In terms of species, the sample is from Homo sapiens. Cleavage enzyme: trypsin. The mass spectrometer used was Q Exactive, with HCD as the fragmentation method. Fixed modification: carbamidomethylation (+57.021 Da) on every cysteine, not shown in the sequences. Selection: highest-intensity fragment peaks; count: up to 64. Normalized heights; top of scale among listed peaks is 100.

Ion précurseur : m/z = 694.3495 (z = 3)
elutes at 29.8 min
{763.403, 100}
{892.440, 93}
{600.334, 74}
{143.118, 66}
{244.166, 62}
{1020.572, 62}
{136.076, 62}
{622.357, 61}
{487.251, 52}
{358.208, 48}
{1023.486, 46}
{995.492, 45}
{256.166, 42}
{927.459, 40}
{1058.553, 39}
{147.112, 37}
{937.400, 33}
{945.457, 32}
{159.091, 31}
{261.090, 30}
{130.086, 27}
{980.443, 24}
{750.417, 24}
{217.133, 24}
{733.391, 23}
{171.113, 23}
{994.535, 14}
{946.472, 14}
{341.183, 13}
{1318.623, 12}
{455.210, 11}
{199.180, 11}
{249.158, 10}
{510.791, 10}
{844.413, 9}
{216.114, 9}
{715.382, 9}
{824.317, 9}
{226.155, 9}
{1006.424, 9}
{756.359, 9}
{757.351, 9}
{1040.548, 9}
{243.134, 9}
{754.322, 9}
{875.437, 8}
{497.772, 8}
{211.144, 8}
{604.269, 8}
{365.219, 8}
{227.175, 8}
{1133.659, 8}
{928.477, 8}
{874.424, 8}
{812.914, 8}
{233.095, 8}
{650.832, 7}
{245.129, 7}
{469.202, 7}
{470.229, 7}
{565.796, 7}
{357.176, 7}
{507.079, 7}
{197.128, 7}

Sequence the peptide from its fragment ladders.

Since the precursor at m/z 694.3495 has charge 3+, its neutral mass is 2080.027 Da.

The y-ion series, read from the C-terminus, with a start of 19.018 (water plus a proton):
y1 147.112: +128.094 = K
y2 244.166: +97.054 = P
y3 358.208: +114.042 = N
y4 487.251: +129.043 = E
y5 600.334: +113.083 = L/I
y6 763.403: +163.069 = Y
y7 892.440: +129.037 = E
y8 1023.486: +131.046 = M
Taking the last y ion from MH+ leaves 1057.55 = residues not identified by this step

b ladder from the N-terminus, baseline proton = 1.007:
b2 171.113: +170.106 = a gap that fits A + V, or G + L/I (order open)
b ion 715.382: +544.269 = residues not identified by this step
b ion 844.413: +129.031 = E
b ion 945.457: +101.044 = T
b ion 1058.553: +113.096 = L/I
b ion 1318.623: +260.070 = a gap that fits E + M (order open)

Combined: (170.106 Da)(544.269 Da)ETLMEYLENPK. These steps give only the mass of each gap. L stands for leucine or isoleucine, which have the same mass.

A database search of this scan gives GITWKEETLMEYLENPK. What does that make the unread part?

- GI: calculated 170.106, observed 170.106
- TWKE: calculated 544.265, observed 544.269
Peptide mass: 2080.019 Da (calculated).

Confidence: secure, 99%
Fragment assignments:
130.086,y1-NH3
136.076,immonium Y
143.118,a2
147.112,y1
159.091,immonium W
171.113,b2
226.155,y2-H2O
233.095,int(ME-CO)
243.134,int(LE)
244.166,y2
245.129,int(LM)
261.090,int(ME)
341.183,y3-NH3
357.176,int(LEN)
358.208,y3
470.229,y4-NH3
487.251,y4
600.334,y5
715.382,b6
763.403,y6
844.413,b7
874.424,y7-H2O
892.440,y7
927.459,b8-H2O
945.457,b8
1023.486,y8
1040.548,b9-H2O
1058.553,b9
1318.623,b11